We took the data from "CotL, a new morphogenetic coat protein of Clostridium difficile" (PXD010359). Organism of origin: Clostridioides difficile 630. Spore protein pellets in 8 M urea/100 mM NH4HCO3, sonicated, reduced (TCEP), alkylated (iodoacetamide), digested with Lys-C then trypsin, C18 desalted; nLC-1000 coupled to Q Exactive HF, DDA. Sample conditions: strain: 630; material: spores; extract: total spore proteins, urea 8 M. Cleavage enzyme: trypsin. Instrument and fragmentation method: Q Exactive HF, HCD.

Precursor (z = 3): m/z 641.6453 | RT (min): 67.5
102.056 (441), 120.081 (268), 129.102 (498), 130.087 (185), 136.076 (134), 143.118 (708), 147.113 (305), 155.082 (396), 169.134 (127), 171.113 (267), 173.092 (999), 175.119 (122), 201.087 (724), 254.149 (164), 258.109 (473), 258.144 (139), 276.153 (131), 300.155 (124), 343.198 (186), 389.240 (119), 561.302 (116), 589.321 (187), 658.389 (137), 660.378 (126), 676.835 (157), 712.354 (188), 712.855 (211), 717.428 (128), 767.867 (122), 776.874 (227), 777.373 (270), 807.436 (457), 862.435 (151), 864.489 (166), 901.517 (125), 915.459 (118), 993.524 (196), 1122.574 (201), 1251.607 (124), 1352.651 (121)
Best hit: AEGIEATEEEFKAELEK
Estimated probability: 99%
Other candidates: none found
Modifications: none; Molecular formula: C83H131N19O33; Monoisotopic mass: 1921.9157 Da; Precursor error: -0.8 ppm; Bonds covered: 13 of 16; Source protein: Trigger factor (tig, Q180E9); Location: 368-384; Species: Clostridioides difficile; Residues the ladder does not order: A1-E2, F11-K12, A13-E14
Interpreted peaks: imm E at 102.056 | imm F at 120.081 | y1-H2O at 129.102 | y1-NH3 at 130.087 | GI-CO internal at 143.118 | y1 at 147.113 | GI internal at 171.113 | a2 at 173.092 | b2 at 201.087 | b3 at 258.109 | y2-H2O at 258.144 | y2 at 276.153 | EGI internal at 300.155 | y3 at 389.240 | y5 at 589.321 | y11++ at 676.835 | y12++ at 712.354 | y12++ isotope at 712.855 | y13-H2O++ at 767.867 | y13++ at 776.874 | y13++ isotope at 777.373 | y7 at 864.489 | y8 at 993.524 | y9 at 1122.574 | y10 at 1251.607 | y11 at 1352.651